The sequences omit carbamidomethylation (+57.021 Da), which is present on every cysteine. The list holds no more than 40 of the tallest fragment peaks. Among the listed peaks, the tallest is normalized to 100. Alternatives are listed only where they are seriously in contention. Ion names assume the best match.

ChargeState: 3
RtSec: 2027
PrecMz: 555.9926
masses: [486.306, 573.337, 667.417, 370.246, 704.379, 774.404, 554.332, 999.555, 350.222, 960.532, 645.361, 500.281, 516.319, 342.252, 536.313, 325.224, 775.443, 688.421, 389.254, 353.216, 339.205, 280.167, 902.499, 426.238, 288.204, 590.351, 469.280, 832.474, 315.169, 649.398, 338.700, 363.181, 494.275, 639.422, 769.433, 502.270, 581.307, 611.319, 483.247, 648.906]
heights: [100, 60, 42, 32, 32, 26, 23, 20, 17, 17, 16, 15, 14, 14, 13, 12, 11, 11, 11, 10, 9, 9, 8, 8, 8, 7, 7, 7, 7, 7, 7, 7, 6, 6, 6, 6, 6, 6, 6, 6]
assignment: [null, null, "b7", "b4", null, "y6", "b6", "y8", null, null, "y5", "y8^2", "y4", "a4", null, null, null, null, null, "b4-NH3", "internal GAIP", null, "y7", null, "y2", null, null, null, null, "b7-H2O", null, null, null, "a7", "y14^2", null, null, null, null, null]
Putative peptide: KGAIPSLPKEEEVLR
ID confidence: 99%
Next best: -
Calculated mass: 1664.9461 Da | Mass error: +5.9 ppm | Backbone bonds with an ion: 9 of 14 | Taxon: Hordeum vulgare | Precursor neutral mass: 1664.956 Da | Order not fixed by the main ion series: G2-I4, P5-S6, E12-V13, L14-R15

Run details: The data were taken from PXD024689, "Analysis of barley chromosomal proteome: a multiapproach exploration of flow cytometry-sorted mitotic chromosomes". Taxon: Hordeum vulgare. Sample conditions: strain: Morex. Proteolysis was carried out with trypsin. The data come from maXis.